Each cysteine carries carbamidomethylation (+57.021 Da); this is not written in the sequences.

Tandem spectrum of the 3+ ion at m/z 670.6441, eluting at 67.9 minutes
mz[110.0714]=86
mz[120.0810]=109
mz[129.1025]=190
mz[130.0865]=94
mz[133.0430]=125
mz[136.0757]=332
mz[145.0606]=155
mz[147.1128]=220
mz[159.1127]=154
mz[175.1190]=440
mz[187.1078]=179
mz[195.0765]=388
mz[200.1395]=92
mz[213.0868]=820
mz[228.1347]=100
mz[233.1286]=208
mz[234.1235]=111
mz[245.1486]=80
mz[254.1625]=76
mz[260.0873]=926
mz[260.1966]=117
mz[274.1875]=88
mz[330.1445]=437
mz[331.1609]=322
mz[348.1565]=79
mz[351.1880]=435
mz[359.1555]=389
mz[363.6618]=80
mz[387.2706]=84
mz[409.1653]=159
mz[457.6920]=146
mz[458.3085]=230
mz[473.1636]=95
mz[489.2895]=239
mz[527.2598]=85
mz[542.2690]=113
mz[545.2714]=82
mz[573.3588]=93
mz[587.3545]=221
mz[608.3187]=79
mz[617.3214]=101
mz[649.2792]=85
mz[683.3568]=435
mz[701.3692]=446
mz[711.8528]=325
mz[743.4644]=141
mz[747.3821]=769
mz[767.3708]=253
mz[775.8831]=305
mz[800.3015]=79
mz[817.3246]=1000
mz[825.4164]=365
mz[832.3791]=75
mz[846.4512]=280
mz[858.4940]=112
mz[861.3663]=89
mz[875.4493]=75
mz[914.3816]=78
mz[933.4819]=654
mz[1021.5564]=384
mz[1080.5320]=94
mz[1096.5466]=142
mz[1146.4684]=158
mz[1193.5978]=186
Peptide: RPSSNCDPYSVCEALVR (confidence 99%)
PTMs: only the fixed ones | Chemical formula: C82H132N26O29S2 | Precursor error: +0.5 ppm | Cleavages seen: 12 of 16 | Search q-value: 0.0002
Matched peaks:
ion	m/z
b7	817.3246
y6	747.3821
y8	933.4819
y1	175.1190
int. PYS-H2O	330.1445
imm(Y)	136.0757
y7	846.4512
y4	458.3085
y5	587.3545
y10	1193.5978
b7^2	409.1653
b10-H2O	1146.4684
b8^2	457.6920
y9	1096.5466
imm(C(cam))	133.0430
b5	542.2690
y2	274.1875
y3	387.2706
b7-NH3	800.3015
int. PYS	348.1565
b8	914.3816
b2	254.1625
Probable second peptide in the scan: SGDVVQGSYSLVDPDGTRR (3+), giving b2 145.0606, b3 260.0873, b4 359.1555, y4 489.2895, y6 701.3692

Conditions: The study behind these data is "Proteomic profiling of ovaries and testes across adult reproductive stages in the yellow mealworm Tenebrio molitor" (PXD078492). This one is from Tenebrio molitor. Conditions of this sample: material: ovary; time: 1 days post-eclosion. Proteolysis was carried out with trypsin. Peptides were fragmented with HCD and the spectra were recorded on Q Exactive HF.